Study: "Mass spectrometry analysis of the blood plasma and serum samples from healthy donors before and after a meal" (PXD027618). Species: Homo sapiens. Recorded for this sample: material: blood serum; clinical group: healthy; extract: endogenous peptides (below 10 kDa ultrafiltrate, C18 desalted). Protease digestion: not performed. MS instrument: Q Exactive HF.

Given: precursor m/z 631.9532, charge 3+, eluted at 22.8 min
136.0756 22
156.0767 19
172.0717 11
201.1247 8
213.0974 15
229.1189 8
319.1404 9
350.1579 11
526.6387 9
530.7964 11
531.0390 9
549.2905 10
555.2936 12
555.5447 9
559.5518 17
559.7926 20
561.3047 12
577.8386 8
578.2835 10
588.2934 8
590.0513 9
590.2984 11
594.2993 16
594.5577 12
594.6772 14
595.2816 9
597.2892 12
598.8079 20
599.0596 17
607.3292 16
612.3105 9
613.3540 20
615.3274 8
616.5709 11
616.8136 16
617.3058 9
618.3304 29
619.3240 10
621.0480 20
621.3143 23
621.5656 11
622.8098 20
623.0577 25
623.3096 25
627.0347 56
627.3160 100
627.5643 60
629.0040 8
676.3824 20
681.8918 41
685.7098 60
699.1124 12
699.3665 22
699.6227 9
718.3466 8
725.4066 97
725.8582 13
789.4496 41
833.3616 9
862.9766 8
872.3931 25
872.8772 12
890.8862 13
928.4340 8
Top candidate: LDDDLEHQGGHVLDHGH (confidence 90%)
PTMs: none | Elemental formula: C79H116N26O29 | Monoisotopic mass: 1892.8402 Da | Precursor mass error: -1.3 ppm | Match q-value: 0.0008 | From protein: Kininogen-1 (KNG1, P01042)
Explained peaks:
m/z 156.0767: y1+
m/z 213.0974: y2+
m/z 890.8862: y16++
m/z 597.2892: y11++
m/z 350.1579: y3+
m/z 578.2835: y5+
m/z 833.3616: y15++
m/z 928.4340: y9+
m/z 229.1189: b2+
m/z 718.3466: y13++
m/z 201.1247: a2+